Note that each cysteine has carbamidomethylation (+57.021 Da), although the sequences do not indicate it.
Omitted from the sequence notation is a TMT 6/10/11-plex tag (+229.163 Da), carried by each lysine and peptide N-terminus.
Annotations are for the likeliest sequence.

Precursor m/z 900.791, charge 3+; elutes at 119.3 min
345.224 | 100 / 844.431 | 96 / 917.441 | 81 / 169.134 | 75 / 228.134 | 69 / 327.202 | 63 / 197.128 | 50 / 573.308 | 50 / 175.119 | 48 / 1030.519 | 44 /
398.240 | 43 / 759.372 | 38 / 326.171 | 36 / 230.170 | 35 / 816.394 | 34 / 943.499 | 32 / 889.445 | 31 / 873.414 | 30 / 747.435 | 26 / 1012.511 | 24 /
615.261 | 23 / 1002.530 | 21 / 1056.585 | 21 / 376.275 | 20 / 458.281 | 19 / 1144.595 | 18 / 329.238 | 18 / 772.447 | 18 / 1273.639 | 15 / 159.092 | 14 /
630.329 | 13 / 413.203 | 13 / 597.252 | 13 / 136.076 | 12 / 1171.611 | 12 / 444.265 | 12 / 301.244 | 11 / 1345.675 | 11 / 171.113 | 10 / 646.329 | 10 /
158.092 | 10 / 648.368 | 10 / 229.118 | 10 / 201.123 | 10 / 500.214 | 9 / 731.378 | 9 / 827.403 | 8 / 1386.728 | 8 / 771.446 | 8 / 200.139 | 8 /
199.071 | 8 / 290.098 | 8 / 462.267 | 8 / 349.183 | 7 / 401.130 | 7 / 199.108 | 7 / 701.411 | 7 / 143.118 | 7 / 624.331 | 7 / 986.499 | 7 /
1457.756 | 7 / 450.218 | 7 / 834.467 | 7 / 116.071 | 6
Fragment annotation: 345.22 = y3, 844.43 = y7, 917.44 = b7, 169.13 = internal PV-CO, 197.13 = internal PV, 573.31 = b3, 175.12 = y1, 1030.52 = b8, 759.37 = b5, 326.17 = internal PVE, 230.17 = cleaved tag, 816.39 = b6, 943.50 = y8, 889.45 = a7, 1012.51 = b8-H2O, 615.26 = internal PVESSD, 1002.53 = a8, 1056.59 = y9, 458.28 = b2, 329.24 = b1, 159.09 = imm W, 630.33 = b4, 413.20 = internal PVES, 1171.61 = y10, 301.24 = a1, 1345.68 = y12, 171.11 = internal GI, 646.33 = y5, 158.09 = y1-NH3, 229.12 = internal VE, 201.12 = internal VE-CO, 500.21 = internal PTWD, 731.38 = a5, 827.40 = y7-NH3, 290.10 = internal SSD, 199.11 = internal PT, 143.12 = internal GI-CO
First choice: VEN(+0.98)GEGTIPVESSDIVPTWDGIR
Confidence: 99%
PTMs: deamidation on N3 | Molecular formula: C115[13C]4H187N28[15N]O42 | Source protein: Double-stranded RNA-specific adenosine deaminase (ADAR, P55265) | Residues: 1004-1026 | Observed mass: 2699.351 Da | Order not fixed by the main ion series: P9-E11, P17-T18, W19-D20, G21-I22

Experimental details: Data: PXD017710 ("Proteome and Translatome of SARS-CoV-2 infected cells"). The sample comes from Homo sapiens. Recorded for this sample: run type: fraction series; material: cells; fraction: 2. Peptides were produced with trypsin as the protease. MS/MS on Q Exactive HF, fragmentation by HCD.